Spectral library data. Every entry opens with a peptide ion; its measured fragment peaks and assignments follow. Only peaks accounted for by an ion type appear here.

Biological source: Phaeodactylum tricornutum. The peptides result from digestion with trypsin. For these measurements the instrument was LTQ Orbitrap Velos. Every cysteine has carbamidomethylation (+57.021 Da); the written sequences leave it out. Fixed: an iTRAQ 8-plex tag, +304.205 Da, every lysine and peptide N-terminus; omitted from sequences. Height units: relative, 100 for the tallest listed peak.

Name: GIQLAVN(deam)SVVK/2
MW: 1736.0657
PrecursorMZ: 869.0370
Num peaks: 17
305.210 34 whole tag
362.231 100 b1
447.320 38 a2
451.315 55 y1
475.315 57 b2
550.381 25 y2
575.380 13 a3
603.372 98 b3
688.466 11 a4
716.459 61 b4
736.485 35 y4
787.494 72 b5
851.506 23 y5
886.563 26 b6
1001.596 20 b7
1021.618 9 y7
1088.614 11 b8
Confidence: very strong

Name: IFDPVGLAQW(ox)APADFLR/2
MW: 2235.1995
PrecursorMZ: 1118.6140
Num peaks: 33
112.087 5 imm(R-NH3)
169.133 4 int. PV-CO
175.119 31 y1
197.129 5 int. PV
254.150 9 int. PVG
271.177 5 y2-NH3
274.117 3 int. W(ox)A
284.124 11 int. PAD
288.201 6 y2
367.234 3 int. PVGL
390.296 14 a1
402.174 6 int. AQW(ox)
418.291 60 b1
431.190 8 int. PADF
435.270 63 y3
438.269 5 int. PVGLA
537.363 4 a2
544.276 4 int. PADFL
550.297 6 y4
565.363 8 b2
680.388 56 b3
701.358 10 y6-NH3
718.388 23 y6
772.398 4 y7-NH3
789.427 13 y7
933.534 5 b6
991.489 6 y8
1190.606 8 y10
1360.698 18 y12
1459.764 4 y13
1539.779 5 y14-NH3
1556.820 100 y14
1818.917 7 y16
Confidence: strong

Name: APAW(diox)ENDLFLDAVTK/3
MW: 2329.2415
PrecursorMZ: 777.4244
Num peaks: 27
102.055 5 imm(E)
187.072 3 int. DA
201.122 4 int. VT
229.118 8 int. DL
233.165 9 int. LF-CO
261.161 5 int. LF
300.155 5 int. LDA
305.209 23 whole tag
376.187 11 int. DLF
376.247 100 b1
387.162 3 int. PAW(diox)
451.315 46 y1
516.209 4 int. PAW(diox)E
544.336 9 b3
552.362 72 y2
651.431 29 y3
722.468 23 y4
745.279 40 int. PAW(diox)END
762.411 15 b4
837.495 38 y5
891.450 7 b5
950.581 19 y6
1097.645 10 y7
1120.516 61 b7
1216.582 3 b8-NH3
1233.600 37 b8
1380.673 13 b9
Confidence: strong